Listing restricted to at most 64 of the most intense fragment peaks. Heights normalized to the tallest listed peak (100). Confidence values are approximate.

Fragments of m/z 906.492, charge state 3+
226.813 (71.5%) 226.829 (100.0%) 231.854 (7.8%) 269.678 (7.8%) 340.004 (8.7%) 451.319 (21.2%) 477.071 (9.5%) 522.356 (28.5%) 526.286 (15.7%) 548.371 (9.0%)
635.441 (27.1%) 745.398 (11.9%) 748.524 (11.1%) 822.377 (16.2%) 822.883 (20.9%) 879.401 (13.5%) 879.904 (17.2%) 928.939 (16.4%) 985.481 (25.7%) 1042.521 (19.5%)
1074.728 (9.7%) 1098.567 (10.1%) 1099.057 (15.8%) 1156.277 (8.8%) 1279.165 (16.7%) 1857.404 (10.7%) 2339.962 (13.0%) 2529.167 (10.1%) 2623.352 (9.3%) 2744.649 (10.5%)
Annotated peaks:
451.319 y(1)
522.356 y(2)
635.441 y(3)
748.524 y(4)
1074.728 y(7)
822.377 b(11)^2
879.401 b(12)^2
928.939 b(13)^2
985.481 b(14)^2
1098.567 b(16)^2
822.883 b(11)^2 13C
879.904 b(12)^2 13C
Likeliest peptide: (tmtpro)-FSDEEMREVTDNVLLIAK(tmtpro) 0.90
PTMs: a TMTpro tag on the N-terminus and a TMTpro tag on K18
Chemical formula: C107[13C]14H199N25[15N]4O38S
Matched intensity: 38%
Cleavages seen: 7 of 17
Protein: Type I restriction enzyme endonuclease subunit (hsdR, Q6MH63)

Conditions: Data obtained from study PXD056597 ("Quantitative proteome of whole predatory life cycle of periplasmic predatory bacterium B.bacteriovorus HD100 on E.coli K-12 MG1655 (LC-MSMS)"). The sample material stems from Bdellovibrio bacteriovorus HD100. Recorded for this sample: strain: HD100 and K-12 MG1655; material: cell pellet; genotype: wild type; medium: Ca/HEPES buffer. Cleaved with trypsin. Instrument for these spectra: Orbitrap Fusion Lumos.